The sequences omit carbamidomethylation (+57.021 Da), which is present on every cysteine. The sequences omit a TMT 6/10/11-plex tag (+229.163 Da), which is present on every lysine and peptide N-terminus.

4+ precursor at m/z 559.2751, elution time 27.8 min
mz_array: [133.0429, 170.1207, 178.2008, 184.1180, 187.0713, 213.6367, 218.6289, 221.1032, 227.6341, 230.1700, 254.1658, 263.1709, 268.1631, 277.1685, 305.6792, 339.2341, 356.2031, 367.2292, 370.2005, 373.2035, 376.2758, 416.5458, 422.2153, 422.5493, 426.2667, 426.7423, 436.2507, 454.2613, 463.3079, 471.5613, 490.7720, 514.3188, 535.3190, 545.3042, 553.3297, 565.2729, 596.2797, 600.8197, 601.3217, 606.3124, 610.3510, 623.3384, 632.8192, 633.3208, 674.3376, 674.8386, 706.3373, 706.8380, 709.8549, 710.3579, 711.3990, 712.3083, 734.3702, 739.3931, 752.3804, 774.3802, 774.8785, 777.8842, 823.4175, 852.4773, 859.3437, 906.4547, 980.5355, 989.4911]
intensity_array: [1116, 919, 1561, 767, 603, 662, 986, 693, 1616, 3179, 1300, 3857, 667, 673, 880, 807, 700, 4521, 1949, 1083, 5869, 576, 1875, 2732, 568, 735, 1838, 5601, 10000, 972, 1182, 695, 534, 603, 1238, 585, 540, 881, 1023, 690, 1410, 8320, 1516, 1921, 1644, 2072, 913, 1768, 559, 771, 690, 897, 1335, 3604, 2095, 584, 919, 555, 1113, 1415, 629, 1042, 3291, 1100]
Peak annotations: 376.2758 -> y1, 463.3079 -> y2, 623.3384 -> y3, 752.3804 -> y4, 823.4175 -> y5, 367.2292 -> b1, 184.1180 -> b1++, 454.2613 -> b2, 227.6341 -> b2++, 553.3297 -> b3, 277.1685 -> b3++, 610.3510 -> b4, 305.6792 -> b4++, 739.3931 -> b5, 370.2005 -> b5++, 852.4773 -> b6, 426.7423 -> b6++, 980.5355 -> b7, 490.7720 -> b7++, 373.2035 -> b8+++, 632.8192 -> b9++, 422.2153 -> b9+++, 706.3373 -> b10++, 606.3124 -> y3-NH3, 734.3702 -> y4-H2O, 906.4547 -> y6-CH4SO, 436.2507 -> b2-H2O, 218.6289 -> b2-H2O++, 535.3190 -> b3-H2O, 268.1631 -> b3-H2O++, 339.2341 -> a1, 426.2667 -> a2, 711.3990 -> a5, 187.0713 -> GE internal, 133.0429 -> imm(C(cam)), 230.1700 -> whole tag, 422.5493 -> b9+++ M+1, 633.3208 -> b9++ M+1
Assignment: HSVGELQHM(ox)M(ox)AECSK (prob. 99%)
Mods: oxidation on M9 and oxidation on M10; Elemental formula: C86[13C]8H154N24[15N]2O30S3; Protein's organism: Mus musculus; Observed mass: 2233.071 Da; Residues the ladder does not order: none

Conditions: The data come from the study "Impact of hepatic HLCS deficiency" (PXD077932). The sample originates from Mus musculus. Sample details: run type: fraction series; material: liver; genotype: Hlcs floxed; time: 24 h fasted; tmt mix: eGFP-injected control and iCre-injected Hlcs liver knockout; fraction: 17. enzyme=trypsin. Acquisition details: instrument Orbitrap Fusion Lumos, fragmentation HCD.